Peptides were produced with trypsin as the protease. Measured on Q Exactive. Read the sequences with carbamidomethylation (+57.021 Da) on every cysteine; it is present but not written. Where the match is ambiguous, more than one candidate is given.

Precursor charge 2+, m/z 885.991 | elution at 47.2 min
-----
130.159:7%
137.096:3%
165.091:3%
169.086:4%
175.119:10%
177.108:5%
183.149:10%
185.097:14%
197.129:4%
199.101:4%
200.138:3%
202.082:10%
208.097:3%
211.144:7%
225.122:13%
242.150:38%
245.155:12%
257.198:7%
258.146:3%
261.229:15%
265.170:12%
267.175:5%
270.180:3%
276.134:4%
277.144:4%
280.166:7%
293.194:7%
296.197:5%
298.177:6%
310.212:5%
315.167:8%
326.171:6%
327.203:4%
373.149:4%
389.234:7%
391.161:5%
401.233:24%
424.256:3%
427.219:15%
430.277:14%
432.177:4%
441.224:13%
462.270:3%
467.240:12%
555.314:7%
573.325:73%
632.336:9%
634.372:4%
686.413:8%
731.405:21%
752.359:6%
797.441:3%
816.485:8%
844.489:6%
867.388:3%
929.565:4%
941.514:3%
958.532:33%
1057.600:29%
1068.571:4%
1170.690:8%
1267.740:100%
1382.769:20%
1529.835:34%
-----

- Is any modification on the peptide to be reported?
  No reportable modification.

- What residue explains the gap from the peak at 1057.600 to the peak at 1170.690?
  A difference of 113.090 is observed; it matches leucine or isoleucine (L/I), residue mass 113.084.

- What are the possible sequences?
  IQFDPIVNIVSDLAAR - very high

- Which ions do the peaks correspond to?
  y1 (175.119) | int(PI-CO) (183.149) | int(PI) (211.144) | b2-NH3 (225.122) | b2 (242.150) | int(QF) (276.134) | int(PIV) (310.212) | int(DPI) (326.171) | int(IVN) (327.203) | int(QFD) (391.161) | int(PIVN) (424.256) | y4 (430.277) | y6 (632.336) | y12 2+ (634.372) | y7 (731.405) | y8 (844.489) | y9-NH3 (941.514) | y9 (958.532) | y10 (1057.600) | y11 (1170.690) | y12 (1267.740) | y13 (1382.769) | y14 (1529.835)

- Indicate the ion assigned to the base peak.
  That's y12 at m/z 1267.740, in other words the last 12 residues (PIVNIVSDLAAR), charge 1+.

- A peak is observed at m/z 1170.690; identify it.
  m/z 1170.690 is labelled y11, which refers to the last 11 residues (IVNIVSDLAAR), charge 1+.

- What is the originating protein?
  Small ribosomal subunit protein uS3 C-terminal domain-containing protein (PHYPA_003108, A0A2K1L2R2, Physcomitrium patens), residues 195 to 210; number of other genes with the same peptide: 1.

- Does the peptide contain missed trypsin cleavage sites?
  Zero.